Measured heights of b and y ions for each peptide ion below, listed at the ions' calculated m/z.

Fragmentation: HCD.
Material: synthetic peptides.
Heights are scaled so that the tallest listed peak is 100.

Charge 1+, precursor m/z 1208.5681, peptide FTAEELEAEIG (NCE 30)
578.25[100] [b5]
449.20[73] [b4]
820.37[54] [b7]
691.33[53] [b6]
891.41[42] [b8]
1020.45[36] [b9]
249.12[22] [b2]

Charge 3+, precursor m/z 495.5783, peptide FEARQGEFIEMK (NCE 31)
604.81[100] [y10 2+]
669.33[72] [y11 2+]
278.15[39] [y2]
147.11[21] [y1]
277.12[16] [b2]
818.38[14] [b7]
667.35[13] [y5]
407.20[10] [y3]
520.28[9] [y4]
689.34[9] [b6]
965.45[7] [b8]
409.69[4] [b7 2+]
569.29[4] [y9 2+]
853.41[3] [y7]
334.18[2] [y5 2+]
632.32[2] [b5]
1078.53[2] [b9]
1207.57[2] [b10]
345.17[1] [b6 2+]
483.23[1] [b8 2+]
504.26[1] [b4]
796.39[1] [y6]

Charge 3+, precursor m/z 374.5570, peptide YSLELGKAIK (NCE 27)
479.80[100] [y9 2+]
758.48[86] [y7]
629.43[71] [y6]
516.35[57] [y5]
436.28[52] [y8 2+]
147.11[38] [y1]
379.74[26] [y7 2+]
331.23[24] [y3]
251.10[21] [b2]
315.22[18] [y6 2+]
260.20[11] [y2]
258.68[9] [y5 2+]
459.33[7] [y4]
493.23[3] [b4]
230.17[1] [y4 2+]
862.47[1] [b8]

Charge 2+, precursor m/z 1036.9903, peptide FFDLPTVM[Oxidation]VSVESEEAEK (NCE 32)
410.17[100] [b3]
775.87[40] [y14 2+]
1007.45[31] [y9]
1550.73[30] [y14]
295.14[21] [b2]
1106.52[17] [y10]
1253.56[16] [y11]
692.31[14] [y6]
821.35[14] [y7]
347.19[6] [y3]
820.42[6] [b7]
920.42[6] [y8]
1352.62[5] [y12]
1453.67[5] [y13]
476.24[4] [y4]
523.26[4] [b4]
605.28[4] [y5]
832.41[4] [y15 2+]
147.11[3] [y1]
276.16[2] [y2]
620.31[1] [b5]

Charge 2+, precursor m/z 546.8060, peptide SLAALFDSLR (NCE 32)
892.49[100] [y8]
637.33[79] [y5]
201.12[70] [b2]
821.45[58] [y7]
750.41[56] [y6]
272.16[52] [b3]
375.24[24] [y3]
490.26[24] [y4]
343.20[22] [b4]
175.12[7] [y1]
375.71[4] [y6 2+]
456.28[3] [b5]
288.20[2] [y2]

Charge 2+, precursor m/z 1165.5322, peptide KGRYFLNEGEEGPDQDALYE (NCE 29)
1010.47[100] [b18 2+]
953.93[84] [b17 2+]
918.41[82] [b16 2+]
1092.01[51] [b19 2+]
311.12[33] [y2]
796.87[25] [b14 2+]
1008.53[22] [b8]
1323.63[19] [b11]
765.44[18] [b6]
1194.59[17] [b10]
860.90[16] [b15 2+]
879.48[14] [b7]
652.36[12] [b5]
1007.43[11] [y9]
738.33[8] [y6]
950.41[6] [y8]
1380.65[6] [b12]
342.22[5] [b3]
1065.55[5] [b9]
1101.48[5] [y19 2+]
424.21[4] [y3]
505.29[4] [b4]
495.24[3] [y4]
690.83[3] [b12 2+]
739.36[3] [b13 2+]
1136.47[3] [y10]
148.06[2] [y1]
662.32[2] [b11 2+]
1322.54[2] [y12]
186.12[1] [b2]
610.27[1] [y5]

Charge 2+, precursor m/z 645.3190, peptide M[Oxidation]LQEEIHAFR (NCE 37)
901.45[100] [y7]
1029.51[81] [y8]
530.28[75] [y4]
643.37[58] [y5]
772.41[51] [y6]
393.22[45] [y3]
175.12[40] [y1]
322.19[31] [y2]
261.13[26] [b2]
1142.60[26] [y9]
389.19[21] [b3]
518.23[4] [b4]

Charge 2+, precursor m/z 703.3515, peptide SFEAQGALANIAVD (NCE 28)
233.11[100] [y2]
989.47[59] [b10]
235.11[39] [b2]
1102.55[35] [b11]
1173.59[35] [b12]
364.15[34] [b3]
804.39[27] [b8]
875.43[26] [b9]
304.15[25] [y3]
691.30[24] [b7]
134.04[18] [y1]
435.19[15] [b4]
563.25[11] [b5]

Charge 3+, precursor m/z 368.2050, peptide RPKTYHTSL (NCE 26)
392.22[100] [b6 2+]
486.26[84] [b8 2+]
132.10[54] [y1]
442.74[53] [b7 2+]
254.16[45] [b2]
382.26[36] [b3]
219.13[34] [y2]
110.07[20] [immonium H]
425.23[9] [y7 2+]
457.24[7] [y4]
721.35[6] [y6]
242.16[5] [b4 2+]
646.37[4] [b5]

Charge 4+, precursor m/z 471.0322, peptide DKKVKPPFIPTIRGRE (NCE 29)
471.29[100] [b4]
428.25[24] [y11 3+]
593.34[24] [y10 2+]
546.67[19] [y14 3+]
641.87[16] [y11 2+]
414.74[7] [y7 2+]
348.72[6] [b6 2+]
470.78[6] [b8 2+]
544.81[6] [y9 2+]
470.95[5] [y12 3+]
148.06[4] [y1]
244.13[3] [b2]
395.90[3] [y10 3+]
599.39[2] [b5]
705.91[2] [y12 2+]
755.45[2] [y13 2+]
300.20[1] [b5 2+]
372.22[1] [b3]
503.97[1] [y13 3+]

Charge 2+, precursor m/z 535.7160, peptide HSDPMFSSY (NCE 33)
568.22[100] [b5]
182.08[96] [y1]
269.11[58] [y2]
340.13[57] [b3]
715.29[35] [b6]
437.18[26] [b4]
225.10[17] [b2]
802.32[14] [b7]
889.35[7] [b8]
356.15[5] [y3]
358.15[2] [b6 2+]
401.66[2] [b7 2+]
284.61[1] [b5 2+]
503.21[1] [y4]